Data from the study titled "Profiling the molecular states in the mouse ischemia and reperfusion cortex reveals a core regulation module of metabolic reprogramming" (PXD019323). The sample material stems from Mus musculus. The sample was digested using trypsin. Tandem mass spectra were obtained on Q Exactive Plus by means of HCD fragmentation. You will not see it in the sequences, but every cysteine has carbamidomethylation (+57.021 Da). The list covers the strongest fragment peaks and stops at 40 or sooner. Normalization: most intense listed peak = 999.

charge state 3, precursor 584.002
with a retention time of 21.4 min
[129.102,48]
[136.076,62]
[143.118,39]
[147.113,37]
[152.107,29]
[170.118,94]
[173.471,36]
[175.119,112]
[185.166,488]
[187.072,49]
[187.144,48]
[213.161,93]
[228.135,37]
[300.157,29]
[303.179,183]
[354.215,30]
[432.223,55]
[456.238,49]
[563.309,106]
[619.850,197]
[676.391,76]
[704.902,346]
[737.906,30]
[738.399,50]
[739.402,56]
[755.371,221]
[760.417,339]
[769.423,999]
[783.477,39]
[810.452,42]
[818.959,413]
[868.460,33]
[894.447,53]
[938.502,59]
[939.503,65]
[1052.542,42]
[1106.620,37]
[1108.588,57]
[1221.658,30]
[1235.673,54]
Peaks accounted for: 175.119 -> y1 | 185.166 -> a2 | 187.072 -> int EG | 213.161 -> b2 | 300.157 -> int EGI | 303.179 -> y2 | 432.223 -> y3 | 456.238 -> y7(2+) | 563.309 -> y8(2+) | 619.850 -> y9(2+) | 676.391 -> y10(2+) | 704.902 -> y11(2+) | 755.371 -> y6 | 760.417 -> y12-H2O(2+) | 769.423 -> y12(2+) | 810.452 -> y13-NH3(2+) | 818.959 -> y13(2+) | 894.447 -> y7-NH3 | 1108.588 -> y8-NH3 | 1221.658 -> y9-NH3
Candidate sequences:
#1 IVEGILK(+86.04)RPPEEQR (prob. 90%)
Monoisotopic mass: 1748.9785 Da | Matched intensity: 81% | Species: Mus musculus | Order taken from the database: P9-E11